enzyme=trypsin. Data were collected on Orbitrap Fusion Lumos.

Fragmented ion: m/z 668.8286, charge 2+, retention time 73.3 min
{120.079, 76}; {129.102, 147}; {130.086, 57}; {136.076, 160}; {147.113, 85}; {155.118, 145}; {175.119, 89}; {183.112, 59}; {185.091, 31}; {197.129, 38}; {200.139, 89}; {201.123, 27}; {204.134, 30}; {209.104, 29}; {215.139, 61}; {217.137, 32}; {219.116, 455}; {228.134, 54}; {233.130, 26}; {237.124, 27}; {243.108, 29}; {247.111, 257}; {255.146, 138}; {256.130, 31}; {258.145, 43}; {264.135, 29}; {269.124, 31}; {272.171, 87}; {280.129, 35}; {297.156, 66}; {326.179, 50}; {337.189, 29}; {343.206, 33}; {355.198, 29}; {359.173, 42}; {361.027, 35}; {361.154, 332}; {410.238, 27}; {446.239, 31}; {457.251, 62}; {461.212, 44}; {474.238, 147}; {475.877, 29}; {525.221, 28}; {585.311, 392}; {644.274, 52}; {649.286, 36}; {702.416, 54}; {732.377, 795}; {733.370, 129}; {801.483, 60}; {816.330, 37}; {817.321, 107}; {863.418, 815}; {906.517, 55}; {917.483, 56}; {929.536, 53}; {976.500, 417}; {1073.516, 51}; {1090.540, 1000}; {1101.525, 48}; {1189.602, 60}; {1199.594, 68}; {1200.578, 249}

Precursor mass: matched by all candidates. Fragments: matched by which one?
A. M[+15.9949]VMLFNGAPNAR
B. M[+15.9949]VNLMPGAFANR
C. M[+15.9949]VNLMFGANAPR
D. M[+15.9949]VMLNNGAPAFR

The answer is C. The number of matched b and y ions is 6 for A, 9 for B, 12 for C and 5 for D.

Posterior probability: 99%
Matched peaks:
120.079 → Imm-F
175.119 → y1
183.112 → b2-CH4SO
200.139 → int NL-CO
219.116 → a2
228.134 → int NL
243.108 → int GAN
247.111 → b2
255.146 → y2-NH3
272.171 → y2
297.156 → b3-CH4SO
326.179 → y3-NH3
343.206 → y3
359.173 → int NLM
361.154 → b3
410.238 → b4-CH4SO
446.239 → a4
457.251 → y4
474.238 → b4
585.311 → y6
732.377 → y7
863.418 → y8
976.500 → y9
1073.516 → y10-NH3
1090.540 → y10